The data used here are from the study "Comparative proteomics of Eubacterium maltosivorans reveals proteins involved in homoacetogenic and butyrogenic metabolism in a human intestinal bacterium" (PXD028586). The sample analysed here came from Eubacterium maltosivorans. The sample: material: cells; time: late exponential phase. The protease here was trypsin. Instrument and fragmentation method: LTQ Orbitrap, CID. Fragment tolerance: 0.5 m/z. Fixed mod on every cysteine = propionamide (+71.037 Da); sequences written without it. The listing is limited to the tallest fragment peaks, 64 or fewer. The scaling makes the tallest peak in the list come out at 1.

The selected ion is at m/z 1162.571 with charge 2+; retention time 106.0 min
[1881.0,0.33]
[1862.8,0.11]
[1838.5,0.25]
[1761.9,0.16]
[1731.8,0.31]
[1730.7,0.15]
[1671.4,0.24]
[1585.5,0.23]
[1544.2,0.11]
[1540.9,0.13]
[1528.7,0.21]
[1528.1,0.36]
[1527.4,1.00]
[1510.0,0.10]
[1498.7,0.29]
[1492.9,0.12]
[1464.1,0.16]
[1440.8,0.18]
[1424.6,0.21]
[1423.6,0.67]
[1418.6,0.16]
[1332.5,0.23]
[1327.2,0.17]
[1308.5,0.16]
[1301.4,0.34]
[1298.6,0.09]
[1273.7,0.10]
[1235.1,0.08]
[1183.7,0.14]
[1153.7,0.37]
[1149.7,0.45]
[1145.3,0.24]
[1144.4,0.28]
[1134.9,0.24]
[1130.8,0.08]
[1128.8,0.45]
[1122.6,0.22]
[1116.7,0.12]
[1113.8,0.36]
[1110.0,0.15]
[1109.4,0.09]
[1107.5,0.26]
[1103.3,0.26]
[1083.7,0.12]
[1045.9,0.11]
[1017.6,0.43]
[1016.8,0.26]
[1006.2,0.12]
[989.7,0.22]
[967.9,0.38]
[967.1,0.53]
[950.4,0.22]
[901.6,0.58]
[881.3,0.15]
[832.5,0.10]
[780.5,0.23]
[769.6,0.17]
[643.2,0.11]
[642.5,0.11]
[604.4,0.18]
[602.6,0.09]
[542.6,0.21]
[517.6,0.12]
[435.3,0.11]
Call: YLDGNPHPEWVDGALTDAVVR (prob. 90%)
Calculated monoisotopic mass: 2323.1233 Da; Intensity explained: 28%; Species: Eubacterium maltosivorans; Measured neutral mass: 2323.127 Da
Fragment matches:
[1881.0,0.33] <b17>
[1862.8,0.11] <b17-H2O>
[1838.5,0.25] <n/a>
[1761.9,0.16] <y16>
[1731.8,0.31] <n/a>
[1730.7,0.15] <n/a>
[1671.4,0.24] <n/a>
[1585.5,0.23] <n/a>
[1544.2,0.11] <n/a>
[1540.9,0.13] <n/a>
[1528.7,0.21] <n/a>
[1528.1,0.36] <y14>
[1527.4,1.00] <n/a>
[1510.0,0.10] <n/a>
[1498.7,0.29] <n/a>
[1492.9,0.12] <n/a>
[1464.1,0.16] <n/a>
[1440.8,0.18] <n/a>
[1424.6,0.21] <b12 M+1>
[1423.6,0.67] <b12>
[1418.6,0.16] <n/a>
[1332.5,0.23] <n/a>
[1327.2,0.17] <n/a>
[1308.5,0.16] <b11>
[1301.4,0.34] <n/a>
[1298.6,0.09] <n/a>
[1273.7,0.10] <n/a>
[1235.1,0.08] <n/a>
[1183.7,0.14] <n/a>
[1153.7,0.37] <precursor-H2O^2>
[1149.7,0.45] <n/a>
[1145.3,0.24] <n/a>
[1144.4,0.28] <n/a>
[1134.9,0.24] <n/a>
[1130.8,0.08] <n/a>
[1128.8,0.45] <n/a>
[1122.6,0.22] <n/a>
[1116.7,0.12] <n/a>
[1113.8,0.36] <n/a>
[1110.0,0.15] <n/a>
[1109.4,0.09] <n/a>
[1107.5,0.26] <n/a>
[1103.3,0.26] <n/a>
[1083.7,0.12] <n/a>
[1045.9,0.11] <n/a>
[1017.6,0.43] <n/a>
[1016.8,0.26] <y10>
[1006.2,0.12] <n/a>
[989.7,0.22] <n/a>
[967.9,0.38] <n/a>
[967.1,0.53] <y18^2>
[950.4,0.22] <n/a>
[901.6,0.58] <y9>
[881.3,0.15] <n/a>
[832.5,0.10] <n/a>
[780.5,0.23] <b7-NH3>
[769.6,0.17] <a7>
[643.2,0.11] <n/a>
[642.5,0.11] <n/a>
[604.4,0.18] <n/a>
[602.6,0.09] <n/a>
[542.6,0.21] <n/a>
[517.6,0.12] <n/a>
[435.3,0.11] <n/a>